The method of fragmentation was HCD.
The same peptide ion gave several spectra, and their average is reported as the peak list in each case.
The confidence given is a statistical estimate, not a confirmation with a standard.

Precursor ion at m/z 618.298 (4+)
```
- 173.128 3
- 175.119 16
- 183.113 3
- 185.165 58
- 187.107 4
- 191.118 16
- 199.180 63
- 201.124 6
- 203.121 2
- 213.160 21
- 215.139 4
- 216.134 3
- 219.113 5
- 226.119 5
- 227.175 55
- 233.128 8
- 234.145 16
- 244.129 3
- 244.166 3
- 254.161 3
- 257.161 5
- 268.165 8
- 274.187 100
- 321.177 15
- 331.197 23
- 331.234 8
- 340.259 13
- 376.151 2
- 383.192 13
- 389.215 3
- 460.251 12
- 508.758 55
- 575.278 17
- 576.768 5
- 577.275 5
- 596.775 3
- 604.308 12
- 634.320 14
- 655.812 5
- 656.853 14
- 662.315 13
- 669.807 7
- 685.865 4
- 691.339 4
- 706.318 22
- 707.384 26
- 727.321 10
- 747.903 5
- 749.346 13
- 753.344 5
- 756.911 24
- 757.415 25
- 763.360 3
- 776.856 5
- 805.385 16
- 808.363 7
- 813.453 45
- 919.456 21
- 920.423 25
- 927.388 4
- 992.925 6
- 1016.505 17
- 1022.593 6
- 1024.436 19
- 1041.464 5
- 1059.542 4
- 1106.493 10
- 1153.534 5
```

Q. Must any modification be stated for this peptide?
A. Modifications to report: none.

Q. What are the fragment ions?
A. 175.12 [y1 +R] | 274.19 [y2 +V] | 389.22 [y3 +D] | 460.25 [y4 +A] | 575.28 [y5 +D] | 706.32 [y6 +M] | 805.39 [y7 +V] | 1106.49 [y9 +WD] | 753.34 [y18+++] | 213.16 [b2 +VL] | 257.16 [y2-NH3] | 185.17 [a2] | 376.15 [int. PYD] | 808.36 [int. PYDRFE]

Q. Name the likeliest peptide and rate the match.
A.
- VLPYDRFETDKWDVMDADVR	0.99

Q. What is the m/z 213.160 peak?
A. The ion observed at m/z 213.160 is b2. It represents the first 2 residues (VL), charge 1+.

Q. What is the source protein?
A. AsmA family protein YhjG (yhjG, P37645), residues 399 to 418.

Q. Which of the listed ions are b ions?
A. b2.

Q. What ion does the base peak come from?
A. That peak, m/z 274.187, is y2: the last 2 residues (VR), charge 1+.